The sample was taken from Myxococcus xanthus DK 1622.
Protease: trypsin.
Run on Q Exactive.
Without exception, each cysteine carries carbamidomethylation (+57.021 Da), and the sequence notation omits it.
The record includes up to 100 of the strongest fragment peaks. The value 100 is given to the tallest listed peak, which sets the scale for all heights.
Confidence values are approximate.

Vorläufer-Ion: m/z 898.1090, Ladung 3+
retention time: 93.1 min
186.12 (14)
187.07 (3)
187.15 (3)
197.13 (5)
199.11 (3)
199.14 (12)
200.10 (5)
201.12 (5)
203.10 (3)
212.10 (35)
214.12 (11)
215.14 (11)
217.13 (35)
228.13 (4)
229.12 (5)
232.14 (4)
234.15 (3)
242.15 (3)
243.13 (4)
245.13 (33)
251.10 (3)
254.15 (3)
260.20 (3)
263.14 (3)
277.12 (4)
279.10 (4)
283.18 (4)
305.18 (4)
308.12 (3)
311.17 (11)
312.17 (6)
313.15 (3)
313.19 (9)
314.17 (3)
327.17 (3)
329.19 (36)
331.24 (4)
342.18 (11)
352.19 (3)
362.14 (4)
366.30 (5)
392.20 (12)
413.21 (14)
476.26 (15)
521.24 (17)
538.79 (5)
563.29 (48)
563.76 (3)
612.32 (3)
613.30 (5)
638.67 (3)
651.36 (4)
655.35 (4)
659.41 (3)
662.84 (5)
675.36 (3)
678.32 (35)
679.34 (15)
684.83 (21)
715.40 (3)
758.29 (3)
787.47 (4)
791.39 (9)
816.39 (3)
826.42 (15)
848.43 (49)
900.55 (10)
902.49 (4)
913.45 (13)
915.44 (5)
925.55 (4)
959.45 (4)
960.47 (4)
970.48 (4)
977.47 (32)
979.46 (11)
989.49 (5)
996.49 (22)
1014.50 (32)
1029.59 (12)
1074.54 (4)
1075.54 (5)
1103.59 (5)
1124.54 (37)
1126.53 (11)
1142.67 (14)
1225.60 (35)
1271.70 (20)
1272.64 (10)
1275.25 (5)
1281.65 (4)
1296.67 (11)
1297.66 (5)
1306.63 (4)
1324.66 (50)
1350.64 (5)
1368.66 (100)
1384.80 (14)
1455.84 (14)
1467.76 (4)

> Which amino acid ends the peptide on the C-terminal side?
That is arginine (R).

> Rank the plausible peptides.
VVNATGHFSTPNVPFFEGIDSFPGR - 0.99

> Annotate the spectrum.
  186.12 VN-CO internal
  187.07 EG internal
  197.13 VP internal
  199.11 TP internal
  199.14 b2
  201.12 ID-CO internal
  212.10 PN internal
  214.12 VN internal
  217.13 PF-CO internal
  229.12 ID internal
  232.14 y2
  245.13 PF internal
  277.12 FE internal
  311.17 PNV internal
  312.17 y3-NH3
  313.15 TPN internal
  313.19 b3
  329.19 y3
  392.20 PFF internal
  476.26 y4
  521.24 PFFE internal
  563.29 y5
  613.30 b12++
  662.84 b13++
  678.32 y6
  684.83 y12++
  826.42 b8
  848.43 y8
  913.45 b9
  959.45 y9-H2O
  977.47 y9
  996.49 b10-H2O
  1014.50 b10
  1124.54 y10
  1225.60 b12
  1296.67 a13
  1324.66 b13
  1350.64 y12-H2O
  1368.66 y12

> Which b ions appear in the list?
b2, b3, b8, b9, b10, b12 and b13.

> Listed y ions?
y2, y3, y4, y5, y6, y8, y9, y10 and y12.

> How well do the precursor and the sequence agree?
theoretical_mz=898.1100; error=-1.1 ppm.